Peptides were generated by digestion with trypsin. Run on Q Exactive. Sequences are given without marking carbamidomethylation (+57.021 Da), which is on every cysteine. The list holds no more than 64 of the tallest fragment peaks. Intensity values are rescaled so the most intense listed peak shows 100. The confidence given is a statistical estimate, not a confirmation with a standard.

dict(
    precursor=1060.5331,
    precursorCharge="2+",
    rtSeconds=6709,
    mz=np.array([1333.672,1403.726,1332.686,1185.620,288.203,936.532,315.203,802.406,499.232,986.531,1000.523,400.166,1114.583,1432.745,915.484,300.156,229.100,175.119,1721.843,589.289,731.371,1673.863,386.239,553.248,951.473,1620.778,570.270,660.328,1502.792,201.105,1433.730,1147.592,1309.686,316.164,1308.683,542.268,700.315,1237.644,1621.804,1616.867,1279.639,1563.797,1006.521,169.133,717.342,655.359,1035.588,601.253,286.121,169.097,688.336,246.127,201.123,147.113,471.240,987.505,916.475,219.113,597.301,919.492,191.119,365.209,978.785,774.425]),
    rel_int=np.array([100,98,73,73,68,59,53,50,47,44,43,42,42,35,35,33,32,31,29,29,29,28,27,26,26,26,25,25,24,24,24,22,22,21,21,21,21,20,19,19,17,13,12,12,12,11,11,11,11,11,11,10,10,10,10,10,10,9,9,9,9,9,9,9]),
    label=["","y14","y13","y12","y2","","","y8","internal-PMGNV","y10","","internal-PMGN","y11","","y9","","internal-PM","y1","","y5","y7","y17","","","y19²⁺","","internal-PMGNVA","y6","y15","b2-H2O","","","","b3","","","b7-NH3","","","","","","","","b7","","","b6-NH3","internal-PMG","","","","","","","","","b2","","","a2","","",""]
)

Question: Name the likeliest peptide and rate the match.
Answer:
- AFPMGNVAFAQALAAAGEDLR (high)

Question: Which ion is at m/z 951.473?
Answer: Assignment for m/z 951.473: y19²⁺, i.e. the last 19 residues (PMGNVAFAQALAAAGEDLR), charge 2+.

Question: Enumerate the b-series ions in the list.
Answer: b2, b3 and b7.

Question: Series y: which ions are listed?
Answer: y1, y2, y5, y6, y7, y8, y9, y10, y11, y12, y13, y14, y15, y17 and y19.

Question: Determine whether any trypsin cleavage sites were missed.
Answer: It has none.